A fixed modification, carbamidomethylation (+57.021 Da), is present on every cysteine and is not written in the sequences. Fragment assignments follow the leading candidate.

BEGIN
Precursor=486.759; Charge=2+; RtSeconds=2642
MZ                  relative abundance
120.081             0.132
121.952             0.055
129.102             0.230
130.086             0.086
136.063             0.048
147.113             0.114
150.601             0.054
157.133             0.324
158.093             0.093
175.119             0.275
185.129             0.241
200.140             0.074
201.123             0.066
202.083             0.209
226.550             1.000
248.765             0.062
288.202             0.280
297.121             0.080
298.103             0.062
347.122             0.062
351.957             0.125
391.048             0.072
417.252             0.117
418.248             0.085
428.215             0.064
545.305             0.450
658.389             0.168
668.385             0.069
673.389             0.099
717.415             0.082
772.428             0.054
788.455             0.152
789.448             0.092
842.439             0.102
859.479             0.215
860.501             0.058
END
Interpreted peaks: 175.119 [y1 +R], 288.202 [y2 +I], 417.252 [y3 +E], 545.305 [y4 +Q], 658.389 [y5 +I], 772.428 [y6 +N], 428.215 [b4], 158.093 [y1-NH3], 842.439 [y7-NH3], 297.121 [b3-H2O], 298.103 [b3-NH3]
ID: [+42.0106]-ASNIQEIR (confident, 99%)
Formula: C40H69N13O15 | Explained intensity: 31% | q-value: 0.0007 | Protein match: Mannosyltransferase (FOMPIDRAFT_143114, S8EAA4) | Residues: 2-9 | Precursor neutral mass: 971.503 Da

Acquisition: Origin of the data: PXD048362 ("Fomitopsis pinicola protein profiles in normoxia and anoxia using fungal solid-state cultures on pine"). The sample was prepared from Fomitopsis pinicola. Protease used: trypsin. The instrument used was Orbitrap Exploris 480.